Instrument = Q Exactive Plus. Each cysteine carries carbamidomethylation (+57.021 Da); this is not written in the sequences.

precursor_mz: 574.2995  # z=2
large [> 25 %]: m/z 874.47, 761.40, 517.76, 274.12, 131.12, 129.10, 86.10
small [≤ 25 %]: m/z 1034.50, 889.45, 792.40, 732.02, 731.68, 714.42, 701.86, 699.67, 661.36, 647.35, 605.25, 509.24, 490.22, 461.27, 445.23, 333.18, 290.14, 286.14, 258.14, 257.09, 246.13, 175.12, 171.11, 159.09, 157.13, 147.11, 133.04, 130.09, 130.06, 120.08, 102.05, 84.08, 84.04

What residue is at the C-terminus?
Lysine [K].

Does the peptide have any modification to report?
No, none.

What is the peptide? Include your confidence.
LCLNWKGEK 99%

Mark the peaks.
84.04 = immonium E-H2O, 84.08 = immonium K-NH3, 86.10 = immonium L/I, 102.05 = immonium E, 129.10 = y1-H2O+, 130.09 = y1-NH3+, 133.04 = immonium C(cam), 147.11 = y1+, 159.09 = immonium W, 246.13 = a2+, 258.14 = y2-H2O+, 274.12 = b2+, 333.18 = y3+, 461.27 = y4+, 509.24 = y8-NH3++, 517.76 = y8++, 647.35 = y5+, 761.40 = y6+, 874.47 = y7+, 1034.50 = y8+